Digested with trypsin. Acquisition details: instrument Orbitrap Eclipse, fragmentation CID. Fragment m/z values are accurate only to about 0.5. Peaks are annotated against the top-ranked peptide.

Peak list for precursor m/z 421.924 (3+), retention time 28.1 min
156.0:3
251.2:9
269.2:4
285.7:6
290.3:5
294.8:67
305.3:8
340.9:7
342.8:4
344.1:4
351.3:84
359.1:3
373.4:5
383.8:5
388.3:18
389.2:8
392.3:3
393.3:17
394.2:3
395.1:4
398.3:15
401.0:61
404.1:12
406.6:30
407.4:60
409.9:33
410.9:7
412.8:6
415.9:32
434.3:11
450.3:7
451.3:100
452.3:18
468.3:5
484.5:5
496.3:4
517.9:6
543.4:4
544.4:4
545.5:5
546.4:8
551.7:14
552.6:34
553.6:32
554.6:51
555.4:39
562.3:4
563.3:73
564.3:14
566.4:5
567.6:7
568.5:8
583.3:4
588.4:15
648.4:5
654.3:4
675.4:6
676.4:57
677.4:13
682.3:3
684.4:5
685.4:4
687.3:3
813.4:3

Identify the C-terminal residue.
Residue: lysine (K).

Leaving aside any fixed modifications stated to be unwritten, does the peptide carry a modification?
Yes, the following: a TMTpro tag on the N-terminus and a TMTpro tag on K7.

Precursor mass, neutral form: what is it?
Taking the proton mass 1.00728 off the m/z and then multiplying by 3 gives 1262.750 Da.

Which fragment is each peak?
398.3 is b6-H2O²⁺ | 407.4 is b6²⁺ | 434.3 is b1 | 451.3 is y1 | 452.3 is y1 isotope | 588.4 is b3 | 676.4 is y4 | 677.4 is y4 isotope | 813.4 is b6

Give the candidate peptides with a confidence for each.
1. [TMTpro]-EPGPGAK[TMTpro], probability 85%
2. something unlisted, probability 15%